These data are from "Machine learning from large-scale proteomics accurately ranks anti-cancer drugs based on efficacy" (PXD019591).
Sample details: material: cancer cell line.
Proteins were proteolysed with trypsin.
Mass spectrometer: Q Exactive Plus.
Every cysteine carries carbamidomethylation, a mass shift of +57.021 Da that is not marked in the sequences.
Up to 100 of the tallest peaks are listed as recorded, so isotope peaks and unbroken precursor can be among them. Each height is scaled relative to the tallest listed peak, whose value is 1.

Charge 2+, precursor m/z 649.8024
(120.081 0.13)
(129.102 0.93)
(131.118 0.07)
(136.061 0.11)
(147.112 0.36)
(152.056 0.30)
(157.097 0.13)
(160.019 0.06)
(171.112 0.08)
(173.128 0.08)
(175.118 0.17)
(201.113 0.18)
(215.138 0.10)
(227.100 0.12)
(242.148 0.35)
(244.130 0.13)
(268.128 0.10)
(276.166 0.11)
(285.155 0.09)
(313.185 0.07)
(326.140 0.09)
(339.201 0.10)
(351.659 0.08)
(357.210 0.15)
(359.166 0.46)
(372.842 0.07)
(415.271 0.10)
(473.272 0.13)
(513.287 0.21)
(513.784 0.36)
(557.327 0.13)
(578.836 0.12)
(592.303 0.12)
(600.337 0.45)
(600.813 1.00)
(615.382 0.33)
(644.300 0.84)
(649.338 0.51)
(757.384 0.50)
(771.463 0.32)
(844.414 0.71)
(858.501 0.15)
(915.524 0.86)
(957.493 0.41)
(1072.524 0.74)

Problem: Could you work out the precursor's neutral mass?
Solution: M = (m/z − 1.00728) × 2 = 1297.590 Da.

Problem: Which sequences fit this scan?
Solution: KDLSLGLDDS[Phospho]R
Certainty: 99%

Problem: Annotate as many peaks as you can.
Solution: 171.112 -> int(LG), 175.118 -> y1, 227.100 -> b2-NH3, 244.130 -> b2, 339.201 -> b3-H2O, 357.210 -> b3, 359.166 -> y3-H3PO4, 557.327 -> b5, 600.813 -> precursor-H3PO4++, 644.300 -> y6-H3PO4, 757.384 -> y7-H3PO4, 844.414 -> y8-H3PO4, 957.493 -> b9, 1072.524 -> y10-H3PO4